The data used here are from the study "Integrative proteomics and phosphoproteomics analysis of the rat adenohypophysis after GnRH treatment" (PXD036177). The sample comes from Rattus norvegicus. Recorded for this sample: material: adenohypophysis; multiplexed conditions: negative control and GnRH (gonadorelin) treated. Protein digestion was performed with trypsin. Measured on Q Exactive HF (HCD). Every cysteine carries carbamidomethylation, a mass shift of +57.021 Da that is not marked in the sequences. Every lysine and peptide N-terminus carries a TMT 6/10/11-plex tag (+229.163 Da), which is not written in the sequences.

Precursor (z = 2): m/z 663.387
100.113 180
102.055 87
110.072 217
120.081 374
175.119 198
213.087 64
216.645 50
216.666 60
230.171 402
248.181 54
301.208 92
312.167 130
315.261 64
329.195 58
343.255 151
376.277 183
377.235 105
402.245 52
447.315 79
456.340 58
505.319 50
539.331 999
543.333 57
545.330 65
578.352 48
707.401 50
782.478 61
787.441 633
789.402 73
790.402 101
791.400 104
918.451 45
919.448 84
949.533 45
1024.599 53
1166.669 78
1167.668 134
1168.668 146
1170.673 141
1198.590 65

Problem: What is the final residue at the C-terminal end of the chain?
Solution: That is arginine (R).

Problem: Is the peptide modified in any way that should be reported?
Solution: No reportable modification.

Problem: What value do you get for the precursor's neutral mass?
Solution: 1324.759 Da, which is the difference m/z − 1.00728 multiplied by 2.

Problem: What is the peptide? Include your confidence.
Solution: ILSEDPLPGR
Est. probability: 98%

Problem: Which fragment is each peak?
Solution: 175.119 [y1], 329.195 [y3], 539.331 [y5], 343.255 [b1], 456.340 [b2], 787.441 [b5], 312.167 [y3-NH3], 315.261 [a1], 213.087 [int(DP)], 102.055 [imm E], 230.171 [cleaved tag]

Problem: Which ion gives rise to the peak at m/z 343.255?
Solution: The peak at m/z 343.255 is b1: the first residue (I), charge 1+.

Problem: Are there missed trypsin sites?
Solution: Missed cleavages: none.